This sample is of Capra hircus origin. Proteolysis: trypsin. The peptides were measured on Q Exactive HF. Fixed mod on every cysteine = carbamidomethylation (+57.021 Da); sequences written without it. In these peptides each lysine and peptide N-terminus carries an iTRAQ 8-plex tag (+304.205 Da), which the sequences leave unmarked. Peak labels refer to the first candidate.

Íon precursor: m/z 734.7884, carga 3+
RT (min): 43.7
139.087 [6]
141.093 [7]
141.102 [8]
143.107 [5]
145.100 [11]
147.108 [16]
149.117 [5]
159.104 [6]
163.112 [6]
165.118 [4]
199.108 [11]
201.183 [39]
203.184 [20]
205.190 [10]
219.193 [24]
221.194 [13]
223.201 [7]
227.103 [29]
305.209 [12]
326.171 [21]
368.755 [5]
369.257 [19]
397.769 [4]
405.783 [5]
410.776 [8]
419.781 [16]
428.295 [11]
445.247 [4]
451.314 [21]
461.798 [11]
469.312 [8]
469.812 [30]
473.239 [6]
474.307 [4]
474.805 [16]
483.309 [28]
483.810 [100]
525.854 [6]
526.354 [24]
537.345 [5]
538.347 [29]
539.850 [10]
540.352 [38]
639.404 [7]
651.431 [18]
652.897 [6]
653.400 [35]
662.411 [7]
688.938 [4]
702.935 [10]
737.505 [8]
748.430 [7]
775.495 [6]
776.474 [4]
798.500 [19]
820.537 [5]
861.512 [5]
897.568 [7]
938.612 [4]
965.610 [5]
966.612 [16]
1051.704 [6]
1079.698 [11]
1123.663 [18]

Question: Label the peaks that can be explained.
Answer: 451.31: y1 +K, 538.35: y2 +S, 651.43: y3 +L, 798.50: y4 +F, 897.57: y5 +V, 1123.66: y7 +PE, 737.51: b1 +K, 369.26: b1^2+, 419.78: b2^2+ +T, 966.61: b3 +Q, 483.81: b3^2+, 1079.70: b4 +I, 540.35: b4^2+, 653.40: b6^2+ +PE, 702.94: b7^2+ +V, 776.47: b8^2+ +F, 820.54: b2-H2O, 410.78: b2-H2O^2+, 474.81: b3-H2O^2+, 938.61: a3, 1051.70: a4, 199.11: internal PE-CO, 227.10: internal PE, 326.17: internal PEV, 473.24: internal PEVF, 305.21: intact tag

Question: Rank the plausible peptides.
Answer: KTQIPEVFLSK
ID confidence: confident, 99%

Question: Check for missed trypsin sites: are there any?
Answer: 1, on the C-terminal side of K1.

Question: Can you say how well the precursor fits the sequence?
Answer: Theoretical m/z = 734.7923, thus error = -5.4 ppm.